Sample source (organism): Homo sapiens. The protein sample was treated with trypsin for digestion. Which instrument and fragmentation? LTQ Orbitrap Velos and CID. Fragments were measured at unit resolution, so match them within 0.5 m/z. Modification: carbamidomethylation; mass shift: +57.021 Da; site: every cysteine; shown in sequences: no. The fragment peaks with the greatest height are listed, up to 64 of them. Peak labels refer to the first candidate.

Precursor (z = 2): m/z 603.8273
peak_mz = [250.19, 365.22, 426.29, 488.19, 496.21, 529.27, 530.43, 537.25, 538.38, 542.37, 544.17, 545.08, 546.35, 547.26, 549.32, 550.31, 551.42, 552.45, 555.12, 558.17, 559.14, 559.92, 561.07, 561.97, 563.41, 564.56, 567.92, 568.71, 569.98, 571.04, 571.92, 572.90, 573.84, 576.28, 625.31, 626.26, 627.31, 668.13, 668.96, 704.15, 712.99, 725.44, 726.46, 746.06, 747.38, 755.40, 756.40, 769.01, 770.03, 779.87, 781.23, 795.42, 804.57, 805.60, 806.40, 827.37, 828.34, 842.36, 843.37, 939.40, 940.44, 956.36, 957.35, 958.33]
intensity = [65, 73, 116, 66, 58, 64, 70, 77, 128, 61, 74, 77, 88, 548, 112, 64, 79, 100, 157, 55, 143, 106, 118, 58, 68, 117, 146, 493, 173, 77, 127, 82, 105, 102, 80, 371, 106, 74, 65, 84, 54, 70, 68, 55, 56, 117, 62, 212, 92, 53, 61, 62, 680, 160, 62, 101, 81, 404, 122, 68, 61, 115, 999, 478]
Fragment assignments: b2 250.19 | b3 365.22 | y3 426.29 | y4-H2O 537.25 | y9²⁺ 547.26 | y4 555.12 | y5 626.26 | y5 13C 627.31 | y6 755.40 | y6 13C 756.40 | b7 781.23 | y7 842.36 | y7 13C 843.37 | y8-H2O 939.40 | y8 957.35 | y8 13C 958.33
Possible peptides:
* LK[Label:13C(6)15N(2)]DSEAELQR[Label:13C(6)15N(4)] (high, 99%)
Molecular formula: C37[13C]12H85N9[15N]6O19
Calculated mass: 1205.6371 Da
Precursor mass error: +2.5 ppm
Bond coverage: 7 of 9
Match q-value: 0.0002
Source protein: Septin-7 (SEPTIN7, Q16181)
Position in protein: 372-381
Protein's organism: Homo sapiens
Precursor neutral mass: 1205.640 Da
Order not fixed by the main ion series: L8-R10